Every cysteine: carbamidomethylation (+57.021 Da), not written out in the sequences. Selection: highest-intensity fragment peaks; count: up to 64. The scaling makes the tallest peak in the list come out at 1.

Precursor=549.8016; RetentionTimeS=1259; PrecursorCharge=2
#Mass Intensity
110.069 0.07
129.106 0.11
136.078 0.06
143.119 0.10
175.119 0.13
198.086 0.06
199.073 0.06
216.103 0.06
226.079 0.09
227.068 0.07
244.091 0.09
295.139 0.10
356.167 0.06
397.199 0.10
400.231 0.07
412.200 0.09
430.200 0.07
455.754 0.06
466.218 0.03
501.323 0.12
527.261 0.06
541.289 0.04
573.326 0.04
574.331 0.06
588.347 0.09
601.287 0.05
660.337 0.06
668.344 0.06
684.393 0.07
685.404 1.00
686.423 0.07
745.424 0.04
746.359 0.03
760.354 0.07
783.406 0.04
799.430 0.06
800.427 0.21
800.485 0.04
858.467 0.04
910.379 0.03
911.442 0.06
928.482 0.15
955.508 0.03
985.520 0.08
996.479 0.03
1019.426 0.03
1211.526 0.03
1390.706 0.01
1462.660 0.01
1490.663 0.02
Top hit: GLQDPSQVVR - 99%
Theoretical neutral mass: 1097.5829 Da
Mass error: +5.2 ppm
Matched intensity: 46%
Backbone bonds with an ion: 6 of 9
Protein match: Importin 4 (IPO4, G1SIJ8)
Protein positions: 401-410
Species: Oryctolagus cuniculus
Neutral mass: 1097.589 Da
Order taken from the database: G1-L2, Q7-V9
Labelled peaks: 175.12 [y1+], 501.32 [y4+], 588.35 [y5+], 685.40 [y6+], 800.43 [y7+], 928.48 [y8+], 783.41 [y7-NH3+], 143.12 [a2+], 541.29 [parent-NH3++], 244.09 [QD internal]

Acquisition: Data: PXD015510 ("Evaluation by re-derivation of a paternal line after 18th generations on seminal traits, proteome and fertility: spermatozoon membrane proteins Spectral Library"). This one is from Oryctolagus cuniculus cuniculus. The study asks whether 18 generations of selection for daily growth in a paternal rabbit line changed seminal traits, seminal plasma and sperm proteome, and fertility, comparing two groups re-derived from vitrified embryos. This dataset is the spectral library for spermatozoon membrane proteins, built from a pool of all membrane samples. Conditions of this sample: strain: paternal line R; material: spermatozoa. Enzyme used for proteolysis: trypsin. The instrument used was TripleTOF 5600.